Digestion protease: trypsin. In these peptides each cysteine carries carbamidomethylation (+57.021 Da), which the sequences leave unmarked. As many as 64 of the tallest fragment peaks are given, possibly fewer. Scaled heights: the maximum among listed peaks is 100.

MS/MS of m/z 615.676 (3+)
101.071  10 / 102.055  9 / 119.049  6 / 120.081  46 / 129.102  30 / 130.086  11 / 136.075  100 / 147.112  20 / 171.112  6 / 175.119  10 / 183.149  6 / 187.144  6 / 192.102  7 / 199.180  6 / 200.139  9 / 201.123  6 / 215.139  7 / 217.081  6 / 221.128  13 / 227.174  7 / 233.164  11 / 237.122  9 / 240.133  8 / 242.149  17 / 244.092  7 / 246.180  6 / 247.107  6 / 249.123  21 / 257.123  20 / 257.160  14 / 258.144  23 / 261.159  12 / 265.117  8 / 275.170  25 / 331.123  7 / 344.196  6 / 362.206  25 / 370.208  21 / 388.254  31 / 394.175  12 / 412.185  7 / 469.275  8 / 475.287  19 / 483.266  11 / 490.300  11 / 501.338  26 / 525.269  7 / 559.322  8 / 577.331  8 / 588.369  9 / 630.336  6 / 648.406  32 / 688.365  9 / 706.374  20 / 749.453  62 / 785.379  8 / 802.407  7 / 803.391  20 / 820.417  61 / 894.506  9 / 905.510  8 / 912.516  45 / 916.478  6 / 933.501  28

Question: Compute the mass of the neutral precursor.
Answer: 1844.006 Da, found by subtracting 1.00728 from the m/z and multiplying the difference by 3.

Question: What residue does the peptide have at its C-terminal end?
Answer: Lysine (K)

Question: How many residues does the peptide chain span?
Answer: Number of residues: 15.

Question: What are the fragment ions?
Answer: [(147.112, "y(1) +K"), (275.170, "y(2) +Q"), (388.254, "y(3) +L"), (501.338, "y(4) +L"), (648.406, "y(5) +F"), (749.453, "y(6) +T"), (912.516, "y(7) +Y"), (490.300, "b(4)"), (577.331, "b(5) +S"), (706.374, "b(6) +E"), (820.417, "b(7) +N"), (933.501, "b(8) +I"), (129.102, "y(1)-H2O"), (130.086, "y(1)-NH3"), (257.160, "y(2)-H2O"), (258.144, "y(2)-NH3"), (894.506, "y(7)-H2O"), (559.322, "b(5)-H2O"), (688.365, "b(6)-H2O"), (802.407, "b(7)-H2O"), (803.391, "b(7)-NH3"), (916.478, "b(8)-NH3"), (905.510, "a(8)"), (187.144, "TL-CO internal"), (199.180, "LL-CO internal"), (201.123, "LS internal"), (215.139, "TL internal"), (217.081, "SE internal"), (221.128, "FT-CO internal"), (227.174, "LL internal"), (233.164, "FL-CO internal"), (237.122, "YT-CO internal"), (242.149, "LQ internal"), (244.092, "EN internal"), (247.107, "YT-H2O internal"), (249.123, "FT internal"), (261.159, "FL internal"), (265.117, "YT internal"), (331.123, "SEN internal"), (344.196, "FTL-H2O internal"), (362.206, "FTL internal"), (394.175, "YTF-H2O internal"), (412.185, "YTF internal"), (475.287, "TFLL internal"), (525.269, "IYTF internal"), (101.071, "immonium Q"), (102.055, "immonium E"), (120.081, "immonium F"), (136.075, "immonium Y")]

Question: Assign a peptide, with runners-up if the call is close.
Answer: KFTLSENIYTFLLQK (high, 99%)

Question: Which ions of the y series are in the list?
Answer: y1, y2, y3, y4, y5, y6 and y7.